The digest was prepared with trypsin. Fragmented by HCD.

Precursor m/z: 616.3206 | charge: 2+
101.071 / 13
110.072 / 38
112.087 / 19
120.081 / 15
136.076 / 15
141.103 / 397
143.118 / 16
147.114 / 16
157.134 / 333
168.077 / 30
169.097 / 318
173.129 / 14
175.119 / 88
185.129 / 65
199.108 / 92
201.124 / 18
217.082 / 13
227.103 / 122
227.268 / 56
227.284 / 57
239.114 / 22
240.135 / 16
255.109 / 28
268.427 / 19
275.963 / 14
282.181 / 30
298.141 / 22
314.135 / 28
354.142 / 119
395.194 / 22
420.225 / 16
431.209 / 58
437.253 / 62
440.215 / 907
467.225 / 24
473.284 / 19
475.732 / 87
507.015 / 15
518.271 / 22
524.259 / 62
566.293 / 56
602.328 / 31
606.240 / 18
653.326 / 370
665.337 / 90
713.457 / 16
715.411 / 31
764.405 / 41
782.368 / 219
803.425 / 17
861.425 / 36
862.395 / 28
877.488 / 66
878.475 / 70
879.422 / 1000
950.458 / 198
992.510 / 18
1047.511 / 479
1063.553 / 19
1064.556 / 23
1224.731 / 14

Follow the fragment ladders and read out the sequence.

Given a precursor m/z of 616.3206 and a charge of 2+, the neutral mass equals 1230.627 Da.

From a start of water plus a proton (19.018), the y ions read from the C-terminal end:
y1 175.119: +156.101 = R
y3 437.253: +262.134 = tentatively V + Y, order unknown
y4 566.293: +129.040 = E
y5 653.326: +87.033 = S
y6 782.368: +129.042 = E
y7 879.422: +97.054 = P
y8 950.458: +71.036 = A
y9 1047.511: +97.053 = P
What remains between the final y ion and the whole peptide (MH+)? 184.12 = tentatively A + L/I, order unknown

b ions read from the N-terminal end; the starting point is a proton (1.007):
b2 185.129: +184.122 = tentatively A + L/I, order unknown
b3 282.181: +97.052 = P

Partial sequence: {184.122}PAPESE{262.134}R.

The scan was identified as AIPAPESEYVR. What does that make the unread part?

The gap of 184.122 is AI, calculated 184.121.
The gap of 262.134 is YV, calculated 262.132.
Peptide mass: 1230.624 Da (calculated).

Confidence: 99%
Peak assignments: 879.422 = y7, 440.215 = y7(2+), 1047.511 = y9, 141.103 = internal-PA-CO, 653.326 = y5, 157.134 = a2, 169.097 = internal-PA, 782.368 = y6, 950.458 = y8, 227.103 = internal-PE, 199.108 = internal-PE-CO, 175.119 = y1, 475.732 = y8(2+), 185.129 = b2, 437.253 = y3, 524.259 = y9(2+), 431.209 = y7-H2O(2+), 566.293 = y4, 282.181 = b3, 862.395 = y7-NH3, 314.135 = internal-PES, 467.225 = y8-NH3(2+), 298.141 = internal-APE, 395.194 = internal-PAPE, 112.087 = R-NH3 immonium, 606.240 = internal-PESEY, 420.225 = y3-NH3, 136.076 = Y immonium, 217.082 = internal-ES